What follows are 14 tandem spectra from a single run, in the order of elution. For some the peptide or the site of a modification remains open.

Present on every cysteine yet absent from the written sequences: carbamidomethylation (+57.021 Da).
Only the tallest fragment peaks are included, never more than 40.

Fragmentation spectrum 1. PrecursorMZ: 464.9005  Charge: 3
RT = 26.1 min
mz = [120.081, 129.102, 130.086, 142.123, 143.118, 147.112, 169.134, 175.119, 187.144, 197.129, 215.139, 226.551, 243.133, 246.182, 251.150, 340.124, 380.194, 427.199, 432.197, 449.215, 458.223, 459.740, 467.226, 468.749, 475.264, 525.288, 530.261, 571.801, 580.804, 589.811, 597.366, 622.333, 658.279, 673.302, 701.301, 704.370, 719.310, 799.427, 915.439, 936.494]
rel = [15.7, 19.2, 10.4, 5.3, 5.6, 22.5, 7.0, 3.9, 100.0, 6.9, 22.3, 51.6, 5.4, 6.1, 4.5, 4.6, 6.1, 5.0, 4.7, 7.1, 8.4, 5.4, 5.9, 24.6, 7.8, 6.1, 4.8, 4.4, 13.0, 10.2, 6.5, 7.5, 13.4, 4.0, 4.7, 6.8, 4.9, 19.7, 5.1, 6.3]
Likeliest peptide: RQDEEIFQTAR
How sure: 90%
Ion assignments: y1 at 175.119 | y4 at 475.264 | y5 at 622.333 | b5 at 658.279 | imm. F at 120.081

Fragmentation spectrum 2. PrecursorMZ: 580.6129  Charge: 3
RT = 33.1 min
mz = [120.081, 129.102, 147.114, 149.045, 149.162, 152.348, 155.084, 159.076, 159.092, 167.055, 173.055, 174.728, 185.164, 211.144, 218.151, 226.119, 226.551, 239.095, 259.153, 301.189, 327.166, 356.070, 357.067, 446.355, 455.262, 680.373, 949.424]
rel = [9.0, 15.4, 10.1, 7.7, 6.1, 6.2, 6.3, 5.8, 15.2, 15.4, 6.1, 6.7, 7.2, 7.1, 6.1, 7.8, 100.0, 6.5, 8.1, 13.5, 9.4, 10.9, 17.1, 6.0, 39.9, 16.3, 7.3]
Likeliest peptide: DGTVEDKEWPQPGPGK
How sure: 90%
Ion assignments: y1 at 147.114 | y3 at 301.189 | y5 at 455.262 | y7 at 680.373 | b2 at 173.055 | y1-H2O at 129.102 | imm. W at 159.092

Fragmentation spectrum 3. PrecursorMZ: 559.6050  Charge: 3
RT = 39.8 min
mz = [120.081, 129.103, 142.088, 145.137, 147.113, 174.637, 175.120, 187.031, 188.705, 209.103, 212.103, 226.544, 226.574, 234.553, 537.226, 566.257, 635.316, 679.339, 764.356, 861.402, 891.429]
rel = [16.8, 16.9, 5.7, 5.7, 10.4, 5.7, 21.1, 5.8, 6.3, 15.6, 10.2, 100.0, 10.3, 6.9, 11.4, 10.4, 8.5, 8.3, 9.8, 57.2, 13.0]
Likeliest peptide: HALEDLHPNIACMR
How sure: 99%
Ion assignments: y1 at 175.120 | y4 at 537.226 | y6 at 764.356 | y7 at 861.402 | b2 at 209.103 | b5 at 566.257 | b6 at 679.339

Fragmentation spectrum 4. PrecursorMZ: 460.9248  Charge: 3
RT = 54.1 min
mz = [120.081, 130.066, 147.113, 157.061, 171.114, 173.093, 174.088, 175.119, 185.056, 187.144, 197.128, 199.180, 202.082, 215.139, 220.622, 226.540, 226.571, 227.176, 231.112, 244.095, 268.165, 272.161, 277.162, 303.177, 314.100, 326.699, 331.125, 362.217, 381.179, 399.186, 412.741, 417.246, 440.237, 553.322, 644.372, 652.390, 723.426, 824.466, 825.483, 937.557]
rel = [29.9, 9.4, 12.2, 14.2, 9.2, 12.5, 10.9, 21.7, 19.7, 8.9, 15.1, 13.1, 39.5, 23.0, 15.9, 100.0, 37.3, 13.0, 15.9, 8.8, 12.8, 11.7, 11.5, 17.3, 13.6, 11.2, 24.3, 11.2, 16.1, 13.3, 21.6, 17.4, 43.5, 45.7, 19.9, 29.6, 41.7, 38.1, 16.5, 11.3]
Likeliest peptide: SNEILTAVIHGAR
How sure: 99%
Ion assignments: y1 at 175.119 | y3 at 303.177 | y4 at 440.237 | y4^2+ at 220.622 | y5 at 553.322 | y5^2+ at 277.162 | y6 at 652.390 | y6^2+ at 326.699 | y7 at 723.426 | y7^2+ at 362.217 | y8^2+ at 412.741 | y9 at 937.557 | b2 at 202.082 | b3 at 331.125 | b2-NH3 at 185.056 | b3-NH3 at 314.100 | a2 at 174.088 | int AV at 171.114 | int TA at 173.093 | int LT-CO at 187.144 | int LT-H2O at 197.128 | int IL-CO at 199.180 | int LT at 215.139 | int IL at 227.176 | int NE at 244.095 | int TAV at 272.161

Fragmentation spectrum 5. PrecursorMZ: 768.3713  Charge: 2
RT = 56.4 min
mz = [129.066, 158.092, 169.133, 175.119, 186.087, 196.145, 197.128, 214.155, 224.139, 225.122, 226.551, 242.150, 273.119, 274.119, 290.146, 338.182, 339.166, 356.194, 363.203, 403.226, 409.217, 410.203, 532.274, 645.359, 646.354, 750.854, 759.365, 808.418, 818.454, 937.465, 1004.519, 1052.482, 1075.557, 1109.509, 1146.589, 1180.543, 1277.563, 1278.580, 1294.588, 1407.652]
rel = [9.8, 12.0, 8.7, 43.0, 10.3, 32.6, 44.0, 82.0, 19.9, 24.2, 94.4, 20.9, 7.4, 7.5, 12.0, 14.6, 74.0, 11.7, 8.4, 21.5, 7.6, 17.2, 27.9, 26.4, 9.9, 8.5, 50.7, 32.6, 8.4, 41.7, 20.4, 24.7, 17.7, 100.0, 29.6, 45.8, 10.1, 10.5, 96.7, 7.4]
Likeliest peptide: QLNAGDEYIELDR
How sure: 99%
Ion assignments: y1 at 175.119 | y2 at 290.146 | y3 at 403.226 | y4 at 532.274 | y5 at 645.359 | y6 at 808.418 | y7 at 937.465 | y8 at 1052.482 | y9 at 1109.509 | y10 at 1180.543 | y11 at 1294.588 | y12 at 1407.652 | b2 at 242.150 | b3 at 356.194 | y1-NH3 at 158.092 | y2-NH3 at 273.119 | y11-NH3 at 1277.563 | b2-H2O at 224.139 | b2-NH3 at 225.122 | b3-H2O at 338.182 | b3-NH3 at 339.166 | b4-H2O at 409.217 | b4-NH3 at 410.203 | a2 at 214.155 | parent-H2O^2+ at 759.365 | int AG at 129.066 | int NA at 186.087
Likely also present: FSGVAAGEACTVVLR (2+, m/z 768.90): y7 at 818.454 | y9 at 1004.519 | y10 at 1075.557 | y11 at 1146.589

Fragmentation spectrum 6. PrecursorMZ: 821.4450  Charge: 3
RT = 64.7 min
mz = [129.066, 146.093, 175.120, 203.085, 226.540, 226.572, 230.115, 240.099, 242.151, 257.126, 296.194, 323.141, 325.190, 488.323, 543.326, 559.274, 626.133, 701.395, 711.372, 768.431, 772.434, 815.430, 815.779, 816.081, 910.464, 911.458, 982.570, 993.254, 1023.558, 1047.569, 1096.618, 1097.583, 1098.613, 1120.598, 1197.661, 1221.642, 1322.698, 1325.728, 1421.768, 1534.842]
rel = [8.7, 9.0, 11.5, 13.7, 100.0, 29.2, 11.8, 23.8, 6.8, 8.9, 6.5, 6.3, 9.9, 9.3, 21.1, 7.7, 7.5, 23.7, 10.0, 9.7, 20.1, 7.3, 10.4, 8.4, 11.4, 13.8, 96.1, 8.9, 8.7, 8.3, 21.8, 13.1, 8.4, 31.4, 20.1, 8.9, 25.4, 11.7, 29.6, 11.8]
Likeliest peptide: QQISETQIIVTTPEKYDVITR
How sure: 90%
Ion assignments: y1 at 175.120 | y4 at 488.323 | y8 at 1023.558 | y9 at 1120.598 | y10 at 1221.642 | y11 at 1322.698 | y12 at 1421.768 | y12^2+ at 711.372 | y13 at 1534.842 | b2 at 257.126 | b2-NH3 at 240.099 | b8-H2O at 910.464 | b8-NH3 at 911.458 | parent-H2O^3+ at 815.430 | parent-NH3^3+ at 815.779
Likely also present: AMLGATNPLASAPGTIR (2+, m/z 820.94): b2 at 203.085 | y5 at 543.326 | y7 at 701.395 | y8 at 772.434 | y10 at 982.570 | y11 at 1096.618 | y12 at 1197.661 | y14 at 1325.728

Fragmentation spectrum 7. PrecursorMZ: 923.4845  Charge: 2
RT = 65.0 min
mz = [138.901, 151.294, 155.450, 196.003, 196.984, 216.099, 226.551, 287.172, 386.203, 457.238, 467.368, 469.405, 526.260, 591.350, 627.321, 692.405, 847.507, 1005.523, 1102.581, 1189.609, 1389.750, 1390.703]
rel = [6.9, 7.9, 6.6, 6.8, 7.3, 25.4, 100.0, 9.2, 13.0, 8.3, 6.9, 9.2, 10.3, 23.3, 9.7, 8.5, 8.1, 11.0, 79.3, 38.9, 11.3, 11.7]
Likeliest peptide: SGAVAASLSPPESTPFTVK
How sure: 90%
Ion assignments: y5 at 591.350 | y6 at 692.405 | y9 at 1005.523 | y10 at 1102.581 | y11 at 1189.609 | y13 at 1389.750 | b3 at 216.099 | b5 at 386.203 | b6 at 457.238 | b7-H2O at 526.260

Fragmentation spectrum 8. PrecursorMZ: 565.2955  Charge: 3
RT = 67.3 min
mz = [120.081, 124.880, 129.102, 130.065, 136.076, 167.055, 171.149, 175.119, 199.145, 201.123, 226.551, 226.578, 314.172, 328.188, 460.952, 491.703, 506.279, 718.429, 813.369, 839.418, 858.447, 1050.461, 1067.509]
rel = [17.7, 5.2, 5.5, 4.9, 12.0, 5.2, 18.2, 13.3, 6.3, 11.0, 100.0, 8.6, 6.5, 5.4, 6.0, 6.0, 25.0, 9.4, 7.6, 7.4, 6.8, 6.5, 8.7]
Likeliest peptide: VVDLVTPMFADPHPR
How sure: 90%
Ion assignments: y1 at 175.119 | y4 at 506.279 | y7 at 839.418 | y9 at 1067.509 | b2 at 199.145 | b3 at 314.172 | a2 at 171.149 | int VDL at 328.188 | imm. F at 120.081

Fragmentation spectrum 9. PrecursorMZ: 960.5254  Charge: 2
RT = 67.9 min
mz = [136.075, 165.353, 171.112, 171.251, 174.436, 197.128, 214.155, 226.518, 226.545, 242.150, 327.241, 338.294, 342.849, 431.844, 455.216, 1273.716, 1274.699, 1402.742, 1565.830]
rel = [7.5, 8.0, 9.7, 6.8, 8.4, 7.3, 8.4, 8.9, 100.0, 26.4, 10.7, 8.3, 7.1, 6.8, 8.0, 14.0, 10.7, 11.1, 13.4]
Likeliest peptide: IGAIYEGTSNIQLQTIAK
How sure: 90%
Ion assignments: y12 at 1273.716 | y13 at 1402.742 | y14 at 1565.830 | b2 at 171.112 | b3 at 242.150 | a3 at 214.155 | imm. Y at 136.075

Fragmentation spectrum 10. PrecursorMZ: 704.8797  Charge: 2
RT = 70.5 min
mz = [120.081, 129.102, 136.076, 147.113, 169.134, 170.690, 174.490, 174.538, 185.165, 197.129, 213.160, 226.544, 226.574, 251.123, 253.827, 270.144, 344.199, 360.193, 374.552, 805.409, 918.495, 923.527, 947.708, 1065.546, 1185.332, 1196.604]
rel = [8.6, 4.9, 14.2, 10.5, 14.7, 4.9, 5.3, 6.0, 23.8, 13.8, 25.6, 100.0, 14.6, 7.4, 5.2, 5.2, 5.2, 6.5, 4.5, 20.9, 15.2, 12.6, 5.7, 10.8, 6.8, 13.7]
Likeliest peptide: LVMFLTDSQNIK
How sure: 90%
Ion assignments: y1 at 147.113 | y7 at 805.409 | y8 at 918.495 | y10 at 1196.604 | b2 at 213.160 | b3 at 344.199 | y1-H2O at 129.102 | a2 at 185.165 | imm. F at 120.081

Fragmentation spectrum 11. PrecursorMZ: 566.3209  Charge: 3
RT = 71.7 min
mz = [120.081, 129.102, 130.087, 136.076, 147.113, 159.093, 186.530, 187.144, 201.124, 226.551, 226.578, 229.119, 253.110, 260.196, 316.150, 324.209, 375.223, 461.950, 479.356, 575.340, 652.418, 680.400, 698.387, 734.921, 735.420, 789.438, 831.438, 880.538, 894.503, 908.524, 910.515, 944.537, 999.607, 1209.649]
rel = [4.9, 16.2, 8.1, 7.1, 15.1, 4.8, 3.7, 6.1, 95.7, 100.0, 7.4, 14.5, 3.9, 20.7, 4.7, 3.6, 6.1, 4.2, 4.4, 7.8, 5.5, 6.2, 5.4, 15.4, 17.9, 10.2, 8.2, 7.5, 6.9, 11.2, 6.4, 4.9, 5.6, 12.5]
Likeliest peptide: DIALREPLVDTVDLK
How sure: 99%
Ion assignments: y1 at 147.113 | y2 at 260.196 | y3 at 375.223 | y5 at 575.340 | y7 at 789.438 | y13^2+ at 734.921 | b2 at 229.119 | b6 at 698.387 | b8 at 908.524 | y1-H2O at 129.102 | y1-NH3 at 130.087 | a2 at 201.124 | int VDT at 316.150 | y13^2+ 13C at 735.420

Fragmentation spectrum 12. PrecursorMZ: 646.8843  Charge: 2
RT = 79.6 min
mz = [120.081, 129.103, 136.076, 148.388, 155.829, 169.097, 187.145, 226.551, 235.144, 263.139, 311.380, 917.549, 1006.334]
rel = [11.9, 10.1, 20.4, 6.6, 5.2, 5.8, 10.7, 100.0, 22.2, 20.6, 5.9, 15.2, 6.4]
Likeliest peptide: VYIPAIYVLNK
How sure: 60%
Ion assignments: y8 at 917.549 | b2 at 263.139 | y1-H2O at 129.103 | a2 at 235.144 | imm. Y at 136.076

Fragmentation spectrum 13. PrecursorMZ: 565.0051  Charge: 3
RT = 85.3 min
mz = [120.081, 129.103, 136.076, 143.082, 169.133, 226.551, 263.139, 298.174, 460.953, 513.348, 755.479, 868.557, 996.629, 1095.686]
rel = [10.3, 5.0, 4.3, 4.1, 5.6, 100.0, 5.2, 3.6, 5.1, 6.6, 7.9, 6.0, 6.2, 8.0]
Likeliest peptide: AAVGDAIVQLLEPIRK
How sure: 90%
Ion assignments: y4 at 513.348 | y6 at 755.479 | y7 at 868.557 | y8 at 996.629 | y9 at 1095.686 | b2 at 143.082 | y1-H2O at 129.103

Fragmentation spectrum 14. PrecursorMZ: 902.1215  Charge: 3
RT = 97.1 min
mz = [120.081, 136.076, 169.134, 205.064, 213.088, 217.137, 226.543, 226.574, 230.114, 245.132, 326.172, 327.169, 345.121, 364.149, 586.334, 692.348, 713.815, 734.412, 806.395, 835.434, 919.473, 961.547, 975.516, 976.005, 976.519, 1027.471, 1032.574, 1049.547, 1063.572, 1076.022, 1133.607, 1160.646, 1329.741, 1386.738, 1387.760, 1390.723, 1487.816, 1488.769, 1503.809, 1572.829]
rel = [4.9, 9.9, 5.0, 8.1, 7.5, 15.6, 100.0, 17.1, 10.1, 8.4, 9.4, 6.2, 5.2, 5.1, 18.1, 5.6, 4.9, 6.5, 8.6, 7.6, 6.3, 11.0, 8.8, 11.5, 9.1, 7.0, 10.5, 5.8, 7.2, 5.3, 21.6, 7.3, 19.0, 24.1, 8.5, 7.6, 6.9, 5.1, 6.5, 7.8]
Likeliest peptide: MLYEAFPMAFLTEQAGGLATTGTKR
How sure: 90%
Ion assignments: y7 at 734.412 | y10 at 961.547 | y11 at 1032.574 | y12 at 1160.646 | y14 at 1390.723 | y15 at 1503.809 | y19^2+ at 975.516 | b2 at 245.132 | a2 at 217.137 | int YEA at 364.149 | imm. F at 120.081 | imm. Y at 136.076
Likely also present: GM(ox)LTGPVTILNWSFPR (2+, m/z 902.98): b2 at 205.064 | y5 at 692.348 | y6 at 806.395 | y7 at 919.473 | y9 at 1133.607

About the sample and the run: Origin (species): Fomitopsis pinicola. The digesting enzyme was trypsin. Data acquired on Orbitrap Exploris 480.